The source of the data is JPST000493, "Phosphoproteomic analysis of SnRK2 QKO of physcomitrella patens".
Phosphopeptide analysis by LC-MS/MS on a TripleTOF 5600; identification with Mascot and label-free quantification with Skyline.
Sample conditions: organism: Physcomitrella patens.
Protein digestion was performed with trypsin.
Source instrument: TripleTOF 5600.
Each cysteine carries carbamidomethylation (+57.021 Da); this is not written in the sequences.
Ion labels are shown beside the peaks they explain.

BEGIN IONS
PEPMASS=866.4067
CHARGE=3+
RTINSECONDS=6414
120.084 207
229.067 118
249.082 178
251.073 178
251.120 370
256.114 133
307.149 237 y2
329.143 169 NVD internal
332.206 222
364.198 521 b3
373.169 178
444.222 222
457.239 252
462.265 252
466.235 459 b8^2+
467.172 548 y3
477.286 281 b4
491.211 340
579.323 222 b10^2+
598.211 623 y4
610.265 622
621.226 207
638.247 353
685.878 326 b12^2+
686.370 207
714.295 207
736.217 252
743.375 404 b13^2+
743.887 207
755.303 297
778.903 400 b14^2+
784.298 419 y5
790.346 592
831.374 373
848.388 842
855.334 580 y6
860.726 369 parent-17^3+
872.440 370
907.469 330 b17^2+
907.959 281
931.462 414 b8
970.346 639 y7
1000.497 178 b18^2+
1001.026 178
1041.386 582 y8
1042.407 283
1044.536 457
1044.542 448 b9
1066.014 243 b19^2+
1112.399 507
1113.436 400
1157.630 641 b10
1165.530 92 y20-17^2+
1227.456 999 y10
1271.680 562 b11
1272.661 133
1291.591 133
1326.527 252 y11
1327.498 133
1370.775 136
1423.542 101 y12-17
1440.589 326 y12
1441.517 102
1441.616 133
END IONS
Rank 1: (+42.01)-AHIISHTEILNVDAADAWMCCK
Assignment confidence: 99%
Modifications: acetylation on the N-terminus | Share of listed intensity explained: 53% | Backbone bonds with an ion: 15 of 21 | Neutral mass: 2596.198 Da